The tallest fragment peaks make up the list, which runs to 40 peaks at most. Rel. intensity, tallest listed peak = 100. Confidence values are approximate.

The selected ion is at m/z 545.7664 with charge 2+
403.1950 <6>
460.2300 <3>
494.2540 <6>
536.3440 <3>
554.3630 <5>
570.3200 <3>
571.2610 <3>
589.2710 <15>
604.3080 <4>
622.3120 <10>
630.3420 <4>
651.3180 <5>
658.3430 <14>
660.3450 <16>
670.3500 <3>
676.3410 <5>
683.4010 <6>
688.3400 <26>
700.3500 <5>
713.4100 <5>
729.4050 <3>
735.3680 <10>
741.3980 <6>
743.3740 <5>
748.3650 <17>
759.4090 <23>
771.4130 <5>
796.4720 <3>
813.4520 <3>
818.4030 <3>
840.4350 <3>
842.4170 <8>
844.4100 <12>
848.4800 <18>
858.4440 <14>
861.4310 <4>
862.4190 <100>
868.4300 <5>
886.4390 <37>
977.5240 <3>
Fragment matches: 403.20 (y3 +PTW), 759.41 (y6 +TRV), 862.42 (y7 +C), 589.27 (b5), 688.34 (b6 +V), 886.44 (b8 +PT), 741.40 (y6-H2O), 844.41 (y7-H2O), 571.26 (b5-H2O), 868.43 (b8-H2O), 660.35 (a6), 858.44 (a8), 460.23 (CTRV internal)
Plausible peptides: {"DLCTRVPTW": "99%"}
Calculated monoisotopic mass: 1089.5277 Da
Mass error: -8.7 ppm
Intensity explained: 62%
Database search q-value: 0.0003
Protein match: Interleukin enhancer-binding factor 3 (ILF3, Q12906)
Protein positions: 235-243
Observed mass: 1089.518 Da

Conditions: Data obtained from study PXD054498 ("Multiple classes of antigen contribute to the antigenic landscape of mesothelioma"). The sample originates from Homo sapiens. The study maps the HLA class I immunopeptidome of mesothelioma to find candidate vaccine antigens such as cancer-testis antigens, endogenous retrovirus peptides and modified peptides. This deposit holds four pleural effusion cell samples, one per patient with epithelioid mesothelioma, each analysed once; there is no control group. Conditions of this sample: material: pleural effusion cells; clinical group: epithelioid malignant pleural mesothelioma; extract: HLA class I peptides (W6/32 immunoprecipitation). The samples were not digested with a protease. Mass spectrometer used: Bruker Daltonics timsTOF series.